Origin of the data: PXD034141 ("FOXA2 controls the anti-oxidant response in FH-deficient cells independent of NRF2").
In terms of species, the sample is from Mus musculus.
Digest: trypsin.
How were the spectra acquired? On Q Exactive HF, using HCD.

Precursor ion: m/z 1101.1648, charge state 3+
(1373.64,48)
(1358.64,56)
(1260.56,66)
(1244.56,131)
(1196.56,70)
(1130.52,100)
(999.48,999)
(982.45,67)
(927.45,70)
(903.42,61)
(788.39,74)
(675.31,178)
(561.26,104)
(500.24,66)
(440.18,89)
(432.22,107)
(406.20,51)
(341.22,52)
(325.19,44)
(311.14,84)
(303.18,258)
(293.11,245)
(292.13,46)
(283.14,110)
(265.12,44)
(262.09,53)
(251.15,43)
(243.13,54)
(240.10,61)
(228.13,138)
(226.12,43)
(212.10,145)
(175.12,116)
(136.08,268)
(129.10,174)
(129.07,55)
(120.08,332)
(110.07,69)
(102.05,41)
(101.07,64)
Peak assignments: [(175.12, "y1"), (303.18, "y2"), (432.22, "y3"), (561.26, "y4"), (675.31, "y5"), (788.39, "y6"), (999.48, "y8"), (500.24, "y8 2+"), (1260.56, "y10"), (1373.64, "y11"), (982.45, "y8-NH3"), (1196.56, "y10-CH4SO"), (212.10, "int PN"), (228.13, "int LN"), (243.13, "int EI"), (262.09, "int NM[Oxidation]"), (265.12, "int YE-CO"), (283.14, "int FY-CO"), (293.11, "int YE"), (311.14, "int FY"), (325.19, "int PNL"), (341.22, "int ILN"), (406.20, "int YEI"), (440.18, "int FYE"), (101.07, "Q immonium"), (102.05, "E immonium"), (120.08, "F immonium"), (136.08, "Y immonium")]
Shortlist:
1. ADNNFN[Deamidated]KEQQNAFYEILNM[Oxidation]PNLNEEQR via the M+1 peak (0.20)
2. ADN[Deamidated]NFNKEQQNAFYEILNM[Oxidation]PNLNEEQR via the M+1 peak (0.20)
3. ADNN[Deamidated]FNKEQQN[Deamidated]AFYEILNM[Oxidation]PNLNEEQR (0.05)
4. ADNNFN[Deamidated]KEQQN[Deamidated]AFYEILNM[Oxidation]PNLNEEQR (0.05)
5. anything else (0.50)